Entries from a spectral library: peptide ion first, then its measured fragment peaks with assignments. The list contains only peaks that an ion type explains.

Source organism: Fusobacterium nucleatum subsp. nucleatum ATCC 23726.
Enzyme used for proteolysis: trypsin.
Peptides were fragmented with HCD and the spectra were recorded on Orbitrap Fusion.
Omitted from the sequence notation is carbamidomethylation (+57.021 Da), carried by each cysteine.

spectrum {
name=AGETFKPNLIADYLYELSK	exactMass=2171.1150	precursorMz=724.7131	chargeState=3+
mz         Rel. Int.  ion
185.128    12         IA internal
187.072    17         GE internal
201.124    18         LS internal
212.103    22         PN internal
216.134    13         y2-H2O
234.145    60         y2
249.160    17         YL-CO internal
251.103    14         DY-CO internal
258.109    21         b3
276.171    14         FK internal
277.155    16         YL internal
279.098    22         DY internal
293.114    31         YE internal
325.187    30         PNL internal
341.146    10         b4-H2O
347.229    41         y3
350.135    34         ADY internal
359.155    10         b4
392.183    18         DYL internal
406.198    34         LYE internal
453.283    38         KPNL internal
458.262    10         y4-H2O
463.220    14         IADY internal
476.272    29         y4
488.215    22         b5-H2O
506.225    18         b5
555.245    10         DYLY internal
634.319    13         b6
639.336    68         y5
752.421    38         y6
828.397    10         b8-NH3
845.417    55         b8
915.484    34         y7
940.490    18         b9-H2O
958.500    100        b9
1030.509   33         y8
1101.546   71         y9
1257.652   11         b12
1538.817   11         y13
}
Estimated confidence: 0.99